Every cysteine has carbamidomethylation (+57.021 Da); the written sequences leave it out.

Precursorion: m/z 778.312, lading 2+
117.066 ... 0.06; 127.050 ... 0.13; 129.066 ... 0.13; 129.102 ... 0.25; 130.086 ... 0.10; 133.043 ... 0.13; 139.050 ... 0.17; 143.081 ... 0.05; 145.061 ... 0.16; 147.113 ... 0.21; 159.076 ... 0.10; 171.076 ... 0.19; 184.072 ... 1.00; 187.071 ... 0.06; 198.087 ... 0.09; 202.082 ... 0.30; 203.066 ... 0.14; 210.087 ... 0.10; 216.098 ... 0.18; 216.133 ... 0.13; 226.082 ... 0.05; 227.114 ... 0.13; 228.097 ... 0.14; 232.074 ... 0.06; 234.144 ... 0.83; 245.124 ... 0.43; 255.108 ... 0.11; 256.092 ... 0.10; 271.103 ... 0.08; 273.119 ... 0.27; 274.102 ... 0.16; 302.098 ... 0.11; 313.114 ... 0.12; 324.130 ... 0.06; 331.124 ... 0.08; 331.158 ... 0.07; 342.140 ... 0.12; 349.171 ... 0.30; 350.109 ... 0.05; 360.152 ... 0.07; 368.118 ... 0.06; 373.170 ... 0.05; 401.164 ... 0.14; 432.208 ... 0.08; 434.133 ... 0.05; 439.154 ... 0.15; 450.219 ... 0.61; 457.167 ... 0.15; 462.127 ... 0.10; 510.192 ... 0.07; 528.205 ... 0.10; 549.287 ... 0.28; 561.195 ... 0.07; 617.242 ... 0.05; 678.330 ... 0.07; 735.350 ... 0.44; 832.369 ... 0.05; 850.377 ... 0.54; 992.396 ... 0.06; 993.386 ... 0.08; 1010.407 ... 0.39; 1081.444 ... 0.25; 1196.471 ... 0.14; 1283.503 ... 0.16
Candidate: GSGASDACN(deam)GEVTDSK
ID confidence: very high, 99%
Bonds covered: 14 of 15 | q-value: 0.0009 | Observed mass: 1554.609 Da
Annotated peaks:
117.066 ... 0.06 [a2]; 127.050 ... 0.13 [b2-18]; 129.066 ... 0.13 [internal GA]; 129.102 ... 0.25 [y1-18]; 130.086 ... 0.10 [y1-17]; 133.043 ... 0.13 [immonium C(cam)]; 139.050 ... 0.17 [unknown]; 143.081 ... 0.05 [unknown]; 145.061 ... 0.16 [b2]; 147.113 ... 0.21 [y1]; 159.076 ... 0.10 [internal AS]; 171.076 ... 0.19 [unknown]; 184.072 ... 1.00 [b3-18]; 187.071 ... 0.06 [internal DA]; 198.087 ... 0.09 [internal SGA-18]; 202.082 ... 0.30 [b3]; 203.066 ... 0.14 [internal SD]; 210.087 ... 0.10 [unknown]; 216.098 ... 0.18 [internal SGA]; 216.133 ... 0.13 [y2-18]; 226.082 ... 0.05 [unknown]; 227.114 ... 0.13 [unknown]; 228.097 ... 0.14 [unknown]; 232.074 ... 0.06 [internal AC]; 234.144 ... 0.83 [y2]; 245.124 ... 0.43 [a4]; 255.108 ... 0.11 [b4-18]; 256.092 ... 0.10 [internal ASD-18]; 271.103 ... 0.08 [unknown]; 273.119 ... 0.27 [b4]; 274.102 ... 0.16 [internal ASD]; 302.098 ... 0.11 [internal N(deam)GE]; 313.114 ... 0.12 [unknown]; 324.130 ... 0.06 [unknown]; 331.124 ... 0.08 [internal GASD]; 331.158 ... 0.07 [y3-18]; 342.140 ... 0.12 [b5-18]; 349.171 ... 0.30 [y3]; 350.109 ... 0.05 [unknown]; 360.152 ... 0.07 [b5]; 368.118 ... 0.06 [unknown]; 373.170 ... 0.05 [unknown]; 401.164 ... 0.14 [internal N(deam)GEV]; 432.208 ... 0.08 [y4-18]; 434.133 ... 0.05 [internal SDAC]; 439.154 ... 0.15 [unknown]; 450.219 ... 0.61 [y4]; 457.167 ... 0.15 [b6-18]; 462.127 ... 0.10 [internal DACN(deam)]; 510.192 ... 0.07 [unknown]; 528.205 ... 0.10 [b7-18]; 549.287 ... 0.28 [y5]; 561.195 ... 0.07 [unknown]; 617.242 ... 0.05 [unknown]; 678.330 ... 0.07 [y6]; 735.350 ... 0.44 [y7]; 832.369 ... 0.05 [y8-18]; 850.377 ... 0.54 [y8]; 992.396 ... 0.06 [y9-18]; 993.386 ... 0.08 [y9-17]; 1010.407 ... 0.39 [y9]; 1081.444 ... 0.25 [y10]; 1196.471 ... 0.14 [y11]; 1283.503 ... 0.16 [y12]

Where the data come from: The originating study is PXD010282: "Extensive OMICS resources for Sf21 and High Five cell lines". The study covers Spodoptera frugiperda and Trichoplusia ni. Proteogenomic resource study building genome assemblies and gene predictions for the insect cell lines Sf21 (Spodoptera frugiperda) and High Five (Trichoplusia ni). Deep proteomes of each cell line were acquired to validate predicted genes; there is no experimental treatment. Conditions of this sample: strain: Sf21; material: cells; extract: tryptic peptides, high pH reversed-phase prefractionated; method: MaxQuant Andromeda peak list, HCD FTMS. For digestion, trypsin was used. Fragment m/z values are singly charged equivalents where a charge could be assigned, and as recorded otherwise.